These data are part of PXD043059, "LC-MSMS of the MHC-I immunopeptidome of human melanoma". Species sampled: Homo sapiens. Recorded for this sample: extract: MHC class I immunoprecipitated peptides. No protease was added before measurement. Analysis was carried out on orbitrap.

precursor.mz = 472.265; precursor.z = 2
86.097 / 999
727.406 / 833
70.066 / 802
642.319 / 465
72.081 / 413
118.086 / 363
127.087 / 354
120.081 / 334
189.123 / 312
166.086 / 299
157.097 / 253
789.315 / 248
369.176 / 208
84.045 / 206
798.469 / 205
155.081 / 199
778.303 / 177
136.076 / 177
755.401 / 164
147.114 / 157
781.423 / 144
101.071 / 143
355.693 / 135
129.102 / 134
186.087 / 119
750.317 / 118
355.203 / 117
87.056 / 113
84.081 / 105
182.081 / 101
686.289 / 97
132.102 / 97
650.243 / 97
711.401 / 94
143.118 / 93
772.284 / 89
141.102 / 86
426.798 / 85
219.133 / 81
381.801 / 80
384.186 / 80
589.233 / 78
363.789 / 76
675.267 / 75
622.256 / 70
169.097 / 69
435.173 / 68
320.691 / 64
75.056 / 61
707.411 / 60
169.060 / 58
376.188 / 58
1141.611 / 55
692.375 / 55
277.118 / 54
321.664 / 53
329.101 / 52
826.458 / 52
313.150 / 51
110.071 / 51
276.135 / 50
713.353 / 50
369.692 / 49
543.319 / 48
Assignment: SPTKNNIAV, fairly high
Explained intensity: 46%; Bonds covered: 3 of 8; Protein: Centrosomal protein of 295 kDa (CEP295, Q9C0D2); Residues: 914-922; Species: Homo sapiens
Fragment ions: y1 = 118.086, y2 = 189.123, b6 = 642.319, b6²⁺ = 321.664, b7 = 755.401, b6-NH3²⁺ = 313.150, b7-NH3²⁺ = 369.692, a2 = 157.097, a7 = 727.406, immonium P = 70.066, immonium V = 72.081, immonium K-NH3 = 84.081, immonium L/I = 86.097, immonium N = 87.056